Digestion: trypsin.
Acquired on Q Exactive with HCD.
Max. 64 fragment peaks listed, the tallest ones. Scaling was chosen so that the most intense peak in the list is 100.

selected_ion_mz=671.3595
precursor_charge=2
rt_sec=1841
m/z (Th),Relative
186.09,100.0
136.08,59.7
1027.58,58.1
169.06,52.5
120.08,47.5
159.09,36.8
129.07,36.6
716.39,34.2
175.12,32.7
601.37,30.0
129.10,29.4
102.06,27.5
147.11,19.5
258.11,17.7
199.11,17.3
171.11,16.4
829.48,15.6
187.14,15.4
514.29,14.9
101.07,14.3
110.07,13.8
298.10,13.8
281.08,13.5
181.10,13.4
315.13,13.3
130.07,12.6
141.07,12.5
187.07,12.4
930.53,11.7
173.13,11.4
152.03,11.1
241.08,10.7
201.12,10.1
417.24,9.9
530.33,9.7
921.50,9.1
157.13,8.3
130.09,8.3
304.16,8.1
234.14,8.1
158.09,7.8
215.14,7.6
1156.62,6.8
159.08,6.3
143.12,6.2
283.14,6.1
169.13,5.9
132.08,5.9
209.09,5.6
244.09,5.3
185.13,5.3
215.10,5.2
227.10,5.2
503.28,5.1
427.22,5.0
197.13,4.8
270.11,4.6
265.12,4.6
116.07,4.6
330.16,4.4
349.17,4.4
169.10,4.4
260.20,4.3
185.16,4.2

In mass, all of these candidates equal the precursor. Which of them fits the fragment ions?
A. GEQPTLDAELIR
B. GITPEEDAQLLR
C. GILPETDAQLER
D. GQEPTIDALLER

Select D (GQEPTIDALLER).

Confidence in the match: 0.90
Marked peaks:
b_2	186.09
y_9	1027.58
b_2-NH3	169.06
y_6	716.39
y_1	175.12
y_5	601.37
Imm-E	102.06
int(QE)	258.11
int(PT)	199.11
int(PT-CO)	171.11
y_7	829.48
int(TI-CO)	187.14
y_9 2+	514.29
Imm-Q	101.07
b_3-NH3	298.10
int(PT-H2O)	181.10
b_3	315.13
int(DA)	187.07
y_8	930.53
y_3	417.24
y_4	530.33
int(AL-CO)	157.13
y_2	304.16
a_2	158.09
int(TI)	215.14
y_10	1156.62
int(DA-CO)	159.08
int(EP-H2O)	209.09
int(AL)	185.13
int(EP)	227.10
int(PTID)	427.22
int(TI-H2O)	197.13
int(TID)	330.16